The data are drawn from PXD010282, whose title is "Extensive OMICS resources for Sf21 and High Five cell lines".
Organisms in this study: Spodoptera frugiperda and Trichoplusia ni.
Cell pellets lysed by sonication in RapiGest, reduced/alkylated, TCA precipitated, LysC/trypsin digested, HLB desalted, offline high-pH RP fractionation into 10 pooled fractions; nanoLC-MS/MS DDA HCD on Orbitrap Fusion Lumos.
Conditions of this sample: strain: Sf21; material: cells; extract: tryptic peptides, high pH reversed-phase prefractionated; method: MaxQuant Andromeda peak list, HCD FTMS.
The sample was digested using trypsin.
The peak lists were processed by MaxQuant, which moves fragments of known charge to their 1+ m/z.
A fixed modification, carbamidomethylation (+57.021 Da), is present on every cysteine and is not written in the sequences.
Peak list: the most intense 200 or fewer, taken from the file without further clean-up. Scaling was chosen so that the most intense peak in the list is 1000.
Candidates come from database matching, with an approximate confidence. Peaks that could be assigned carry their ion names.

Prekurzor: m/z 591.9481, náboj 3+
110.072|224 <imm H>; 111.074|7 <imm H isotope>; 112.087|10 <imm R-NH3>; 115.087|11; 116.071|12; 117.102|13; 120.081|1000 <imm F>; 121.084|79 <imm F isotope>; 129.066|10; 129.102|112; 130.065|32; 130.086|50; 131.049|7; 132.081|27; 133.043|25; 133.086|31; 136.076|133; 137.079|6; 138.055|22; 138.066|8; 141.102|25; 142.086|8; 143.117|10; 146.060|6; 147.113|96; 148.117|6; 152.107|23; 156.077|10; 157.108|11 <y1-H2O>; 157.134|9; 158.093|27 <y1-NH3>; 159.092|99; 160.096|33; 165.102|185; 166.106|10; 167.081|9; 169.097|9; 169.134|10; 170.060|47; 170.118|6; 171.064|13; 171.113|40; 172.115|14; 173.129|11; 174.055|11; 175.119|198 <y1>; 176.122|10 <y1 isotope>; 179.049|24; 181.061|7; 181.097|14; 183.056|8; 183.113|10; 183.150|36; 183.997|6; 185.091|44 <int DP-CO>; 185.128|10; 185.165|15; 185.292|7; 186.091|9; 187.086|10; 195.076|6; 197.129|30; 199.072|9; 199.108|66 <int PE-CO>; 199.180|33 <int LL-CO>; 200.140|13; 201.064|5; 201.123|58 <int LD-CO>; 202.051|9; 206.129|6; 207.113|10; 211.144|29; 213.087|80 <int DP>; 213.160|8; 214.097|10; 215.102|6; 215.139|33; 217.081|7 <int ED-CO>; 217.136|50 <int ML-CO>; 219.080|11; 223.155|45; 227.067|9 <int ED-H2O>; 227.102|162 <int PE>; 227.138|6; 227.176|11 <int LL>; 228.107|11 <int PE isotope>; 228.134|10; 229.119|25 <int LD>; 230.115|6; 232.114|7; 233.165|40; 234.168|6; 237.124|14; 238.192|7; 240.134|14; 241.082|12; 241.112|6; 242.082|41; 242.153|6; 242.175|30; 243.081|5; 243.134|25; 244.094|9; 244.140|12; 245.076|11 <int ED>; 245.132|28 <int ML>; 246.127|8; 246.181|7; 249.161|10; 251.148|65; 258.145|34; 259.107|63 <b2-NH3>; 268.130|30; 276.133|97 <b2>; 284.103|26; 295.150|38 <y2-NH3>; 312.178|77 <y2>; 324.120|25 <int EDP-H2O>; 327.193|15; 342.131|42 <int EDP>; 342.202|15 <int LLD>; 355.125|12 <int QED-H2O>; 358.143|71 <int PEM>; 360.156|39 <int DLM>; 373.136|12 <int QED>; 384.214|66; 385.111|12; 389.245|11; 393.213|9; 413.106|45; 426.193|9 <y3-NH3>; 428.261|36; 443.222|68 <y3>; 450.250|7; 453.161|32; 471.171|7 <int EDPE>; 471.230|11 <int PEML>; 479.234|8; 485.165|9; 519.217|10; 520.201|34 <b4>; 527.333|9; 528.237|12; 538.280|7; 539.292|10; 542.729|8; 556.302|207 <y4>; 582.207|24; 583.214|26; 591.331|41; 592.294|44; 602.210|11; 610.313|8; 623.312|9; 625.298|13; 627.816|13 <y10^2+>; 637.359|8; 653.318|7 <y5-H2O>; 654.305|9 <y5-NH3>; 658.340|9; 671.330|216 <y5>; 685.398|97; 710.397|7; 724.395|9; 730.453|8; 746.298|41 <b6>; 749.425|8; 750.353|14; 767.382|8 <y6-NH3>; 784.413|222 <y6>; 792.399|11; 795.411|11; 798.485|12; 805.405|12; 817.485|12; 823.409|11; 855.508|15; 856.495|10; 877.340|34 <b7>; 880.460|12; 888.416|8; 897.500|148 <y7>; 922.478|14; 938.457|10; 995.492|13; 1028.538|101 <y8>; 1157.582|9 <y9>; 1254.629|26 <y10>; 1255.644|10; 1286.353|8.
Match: FQEDPEMLLDLMHR, confident, 99%
Formula: C77H120N20O24S2
Calculated monoisotopic mass: 1772.8226 Da
Mass error: -0.1 ppm
Intensity explained: 57%
Bond coverage: 11 of 13
Measured neutral mass: 1772.822 Da
Order taken from the database: F1-Q2, E3-D4